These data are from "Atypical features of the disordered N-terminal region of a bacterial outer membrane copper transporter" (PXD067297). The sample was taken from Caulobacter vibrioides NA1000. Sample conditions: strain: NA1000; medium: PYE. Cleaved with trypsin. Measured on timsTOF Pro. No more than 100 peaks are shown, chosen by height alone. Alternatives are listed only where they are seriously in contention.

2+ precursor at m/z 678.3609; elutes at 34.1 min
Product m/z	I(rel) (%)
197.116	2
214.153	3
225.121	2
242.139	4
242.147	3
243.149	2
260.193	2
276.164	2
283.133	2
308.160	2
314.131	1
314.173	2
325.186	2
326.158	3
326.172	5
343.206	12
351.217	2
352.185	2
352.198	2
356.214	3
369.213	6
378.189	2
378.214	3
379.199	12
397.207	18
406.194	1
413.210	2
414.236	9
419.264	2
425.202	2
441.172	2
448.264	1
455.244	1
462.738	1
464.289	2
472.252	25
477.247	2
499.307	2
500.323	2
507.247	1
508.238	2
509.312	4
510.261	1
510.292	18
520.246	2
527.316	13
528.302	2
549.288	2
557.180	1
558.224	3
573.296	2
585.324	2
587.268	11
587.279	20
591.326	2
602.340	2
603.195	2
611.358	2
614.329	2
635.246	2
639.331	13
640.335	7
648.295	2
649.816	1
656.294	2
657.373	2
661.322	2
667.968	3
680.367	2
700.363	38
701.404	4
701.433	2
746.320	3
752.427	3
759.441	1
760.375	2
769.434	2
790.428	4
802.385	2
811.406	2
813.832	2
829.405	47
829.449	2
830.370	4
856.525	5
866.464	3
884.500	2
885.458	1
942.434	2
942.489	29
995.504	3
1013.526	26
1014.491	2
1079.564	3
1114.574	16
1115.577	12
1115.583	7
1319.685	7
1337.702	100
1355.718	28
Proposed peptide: QLTALEIDEPAR
Confidence in the match: high, 99%
Molecular formula: C58H98N16O21 | Mass error: -1.5 ppm | Matched intensity: 60% | Bond coverage: 8 of 11 | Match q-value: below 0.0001 | Source protein: Maleylpyruvate isomerase (CCNA_03683, A0A0H3CFM6) | Organism: Caulobacter vibrioides | Residues the ladder does not order: T3-A4, P10-R12
Annotated peaks: y3 (343.206); y4 (472.252); y5 (587.279); y6 (700.363); y7 (829.405); y8 (942.489); y10 (1114.574); y11(2+) (614.329); b2 (242.147); b4 (414.236); b5 (527.316); b7 (769.434); b9 (1013.526); y7-H2O (811.406); y7-H2O(2+) (406.194); y8-H2O(2+) (462.738); y10-NH3(2+) (549.288); b2-NH3 (225.121); b3-H2O (325.186); b3-NH3 (326.172); b4-NH3 (397.207); b5-H2O (509.312); b5-NH3 (510.292); b6-NH3 (639.331); b7-NH3 (752.427); b8-H2O (866.464); b9-H2O (995.504); a2 (214.153); precursor (1355.718); ALE internal (314.173); b6-NH3 M+1 (640.335); y10 M+1 (1115.577); y10 M+1 (1115.583)